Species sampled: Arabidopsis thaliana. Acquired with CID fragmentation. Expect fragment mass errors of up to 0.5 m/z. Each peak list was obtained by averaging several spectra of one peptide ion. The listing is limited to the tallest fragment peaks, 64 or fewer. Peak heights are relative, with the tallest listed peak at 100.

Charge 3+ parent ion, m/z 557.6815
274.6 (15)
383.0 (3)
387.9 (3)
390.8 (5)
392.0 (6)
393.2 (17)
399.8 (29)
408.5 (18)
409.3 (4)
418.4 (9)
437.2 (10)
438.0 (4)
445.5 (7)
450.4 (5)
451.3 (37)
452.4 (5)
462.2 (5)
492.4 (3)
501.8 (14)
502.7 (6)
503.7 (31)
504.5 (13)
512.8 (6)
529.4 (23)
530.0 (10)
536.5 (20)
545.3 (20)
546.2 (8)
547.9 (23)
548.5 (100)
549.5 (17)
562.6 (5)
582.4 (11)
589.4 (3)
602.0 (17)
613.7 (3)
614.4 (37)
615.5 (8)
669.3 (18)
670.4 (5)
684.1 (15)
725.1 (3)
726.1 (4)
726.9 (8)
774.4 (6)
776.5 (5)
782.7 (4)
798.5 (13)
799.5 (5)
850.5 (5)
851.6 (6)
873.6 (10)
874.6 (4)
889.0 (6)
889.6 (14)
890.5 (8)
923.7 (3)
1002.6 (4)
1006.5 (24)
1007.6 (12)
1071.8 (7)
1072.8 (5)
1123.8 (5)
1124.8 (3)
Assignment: [iTRAQ8plex]-ISLGVVPSYK[iTRAQ8plex]
Confidence: firm, 99%
Mods: an iTRAQ 8-plex tag on the N-terminus and an iTRAQ 8-plex tag on K10; Chemical formula: C64[13C]14H131N17[15N]2O20; Intensity explained: 28%; Bonds covered: 5 of 9; Species: Arabidopsis thaliana
Labelled peaks:
  451.3 y1 +K[iTRAQ8plex]
  614.4 y2 +Y
  798.5 y4 +PS
  399.8 y4(2+)
  418.4 b1 +[iTRAQ8plex]-I
  774.4 b5
  387.9 b5(2+)
  873.6 b6 +V
  437.2 b6(2+)
  529.4 b8(2+) +PS
  602.0 b9-H2O(2+)
  452.4 y1 iso1
  615.5 y2 iso1
  799.5 y4 iso1
  874.6 b6 iso1